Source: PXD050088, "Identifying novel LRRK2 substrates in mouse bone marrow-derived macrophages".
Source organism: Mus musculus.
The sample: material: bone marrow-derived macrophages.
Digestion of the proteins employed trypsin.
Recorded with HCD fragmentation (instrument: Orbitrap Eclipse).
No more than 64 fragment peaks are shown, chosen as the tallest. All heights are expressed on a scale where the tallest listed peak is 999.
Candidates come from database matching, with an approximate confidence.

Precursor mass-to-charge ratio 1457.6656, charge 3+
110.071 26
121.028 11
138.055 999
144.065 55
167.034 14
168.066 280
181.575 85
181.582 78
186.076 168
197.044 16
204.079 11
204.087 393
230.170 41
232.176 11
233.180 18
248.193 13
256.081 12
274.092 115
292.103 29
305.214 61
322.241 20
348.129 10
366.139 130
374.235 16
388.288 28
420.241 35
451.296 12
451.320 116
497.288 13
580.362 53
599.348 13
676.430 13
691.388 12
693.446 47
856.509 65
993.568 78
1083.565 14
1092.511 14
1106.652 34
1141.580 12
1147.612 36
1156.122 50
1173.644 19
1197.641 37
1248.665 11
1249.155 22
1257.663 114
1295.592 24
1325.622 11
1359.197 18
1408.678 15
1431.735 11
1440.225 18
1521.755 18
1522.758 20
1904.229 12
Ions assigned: H immonium 110.071 | oxonium HexNAc fragment 138.055 | oxonium HexNAc fragment 144.065 | oxonium HexNAc-2H2O 168.066 | oxonium HexNAc-H2O 186.076 | oxonium HexNAc 204.087 | oxonium NeuAc-H2O 274.092 | oxonium NeuAc 292.103 | whole tag 305.214 | oxonium HexHexNAc 366.139 | b1 420.241 | y1 451.320 | y5 2+ 497.288 | y2 580.362 | y3 693.446 | y4 856.509 | y5 993.568 | b7 1092.511 | y6 1106.652 | Y0 2+ 1156.122 | Y1 2+ 1257.663 | Y2 2+ 1359.197 | Y3 2+ 1440.225
First choice: [TMTpro]-DNATQEEILHYLEK[TMTpro] carrying about 2060 Da of N-glycan of unsettled composition
Posterior probability: 90%
Observed mass: 4369.975 Da